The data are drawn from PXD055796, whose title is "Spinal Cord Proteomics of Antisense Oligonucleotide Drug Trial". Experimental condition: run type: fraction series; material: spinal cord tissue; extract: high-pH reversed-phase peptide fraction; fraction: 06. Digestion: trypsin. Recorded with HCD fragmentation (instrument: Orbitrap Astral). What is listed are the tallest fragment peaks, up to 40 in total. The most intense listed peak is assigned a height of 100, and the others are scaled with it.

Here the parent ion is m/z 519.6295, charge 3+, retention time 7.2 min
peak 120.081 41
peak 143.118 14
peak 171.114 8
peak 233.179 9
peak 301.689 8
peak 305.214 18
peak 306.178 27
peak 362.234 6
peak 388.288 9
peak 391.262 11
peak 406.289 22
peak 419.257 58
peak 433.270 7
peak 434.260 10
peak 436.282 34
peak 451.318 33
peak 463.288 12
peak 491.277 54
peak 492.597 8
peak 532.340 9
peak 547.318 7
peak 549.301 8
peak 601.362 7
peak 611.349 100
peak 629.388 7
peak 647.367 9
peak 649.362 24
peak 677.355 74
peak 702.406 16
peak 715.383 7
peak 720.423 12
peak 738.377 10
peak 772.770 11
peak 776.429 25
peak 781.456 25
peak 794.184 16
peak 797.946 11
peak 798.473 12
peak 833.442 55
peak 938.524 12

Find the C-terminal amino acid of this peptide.
K, lysine.

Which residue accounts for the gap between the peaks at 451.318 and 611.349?
The separation is 160.031, consistent with cysteine (C) with carbamidomethylation at residue mass 160.031.

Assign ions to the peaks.
mz,ion
451.318,y1
611.349,y2
306.178,y2 2+
781.456,y4
362.234,b1
491.277,b2
677.355,b3
776.429,b4
833.442,b5
649.362,a3
143.118,internal-GL-CO
171.114,internal-GL
305.214,cleaved tag

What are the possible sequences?
(+304.21)-GEWVGLC(+57.02)K(+304.21)
Estimated probability: 0.99

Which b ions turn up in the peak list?
b1, b2, b3, b4 and b5.

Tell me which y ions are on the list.
y1, y2 and y4.

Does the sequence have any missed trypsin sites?
No.